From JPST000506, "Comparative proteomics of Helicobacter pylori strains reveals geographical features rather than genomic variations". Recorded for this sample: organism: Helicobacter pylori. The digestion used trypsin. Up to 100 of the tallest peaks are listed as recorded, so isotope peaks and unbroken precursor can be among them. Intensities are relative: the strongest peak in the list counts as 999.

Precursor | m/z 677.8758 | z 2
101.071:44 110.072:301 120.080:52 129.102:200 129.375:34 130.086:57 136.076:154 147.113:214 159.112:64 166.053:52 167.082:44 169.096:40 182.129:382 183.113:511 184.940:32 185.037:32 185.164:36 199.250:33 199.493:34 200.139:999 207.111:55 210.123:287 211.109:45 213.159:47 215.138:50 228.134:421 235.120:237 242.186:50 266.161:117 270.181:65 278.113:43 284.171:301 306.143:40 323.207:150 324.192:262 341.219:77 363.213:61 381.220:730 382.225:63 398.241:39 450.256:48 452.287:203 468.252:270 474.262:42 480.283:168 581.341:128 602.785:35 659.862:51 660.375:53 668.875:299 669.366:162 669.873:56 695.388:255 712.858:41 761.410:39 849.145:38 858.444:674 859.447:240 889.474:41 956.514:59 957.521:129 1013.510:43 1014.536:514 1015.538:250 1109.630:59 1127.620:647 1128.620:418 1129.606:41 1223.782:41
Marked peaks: a2 200.14; y3 381.22; y7 858.44; y10 1127.62; y9 1014.54; b2 228.13; y10 M+1 1128.62; y2 284.17; Imm-H 110.07; parent-H2O++ 668.88; b2-H2O 210.12; y4 468.25; b3-NH3 324.19; y6 695.39; y9 M+1 1015.54; y7 M+1 859.45; int. PH 235.12; y1 147.11; y1-H2O 129.10; b5-NH3 480.28; parent-NH3++ 669.37; Imm-Y 136.08; b3-H2O 323.21; y8 957.52; y5 581.34; y2-H2O 266.16; b3 341.22; int. VLG 270.18; y3 M+1 382.23; y3-H2O 363.21; b9-H2O 956.51; y1-NH3 130.09; parent-NH3++ M+1 669.87; b6 660.38; int. VL 213.16; b2-NH3 211.11; a1 101.07; int. YN 278.11; b4 398.24; int. VL-CO 185.16
Sequences that fit:
1) QVLGVYNISPHK | 99%
Molecular formula: C62H99N17O17; Calculated monoisotopic mass: 1353.7405 Da; Precursor mass error: -2.5 ppm; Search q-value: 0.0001